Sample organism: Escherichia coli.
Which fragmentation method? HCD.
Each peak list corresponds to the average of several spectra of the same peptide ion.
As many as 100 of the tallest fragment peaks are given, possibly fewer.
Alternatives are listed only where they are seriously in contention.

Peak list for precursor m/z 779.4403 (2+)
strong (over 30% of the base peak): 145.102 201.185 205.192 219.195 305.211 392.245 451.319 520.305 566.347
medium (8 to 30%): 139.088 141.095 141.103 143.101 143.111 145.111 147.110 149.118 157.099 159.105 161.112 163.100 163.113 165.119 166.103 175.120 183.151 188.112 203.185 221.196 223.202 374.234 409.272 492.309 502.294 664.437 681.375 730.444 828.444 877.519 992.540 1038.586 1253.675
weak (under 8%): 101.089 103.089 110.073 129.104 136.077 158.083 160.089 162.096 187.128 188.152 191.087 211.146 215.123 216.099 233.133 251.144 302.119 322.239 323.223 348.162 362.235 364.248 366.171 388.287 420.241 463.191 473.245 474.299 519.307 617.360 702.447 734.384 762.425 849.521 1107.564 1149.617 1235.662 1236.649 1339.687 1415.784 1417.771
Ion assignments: y1 +K(+304.21) (451.319) | y2 +D (566.347) | y3 +N(+0.98) (681.375) | y4 +F (828.444) | y6 +PI (1038.586) | b1 +(+304.21)-S (392.245) | b2 +Q (520.305) | b3 +P (617.360) | b4 +I (730.444) | b5 +F (877.519) | b6 +N(+0.98) (992.540) | b7 +D (1107.564) | y7-NH3 (1149.617) | b2-H2O (502.294) | a1 (364.248) | a2 (492.309) | a4 (702.447) | a5 (849.521) | int PIFN(+0.98) (473.245) | cleaved tag (305.211)
First choice: (+304.21)-SQPIFN(+0.98)DK(+304.21) (0.99)
Modified residues: an iTRAQ 8-plex tag on the N-terminus, deamidation on N6 and an iTRAQ 8-plex tag on K8
Calculated mass: 1556.8660 Da
Cleavages seen: 7 of 7
Species: Escherichia coli
Stretches of unproven order: none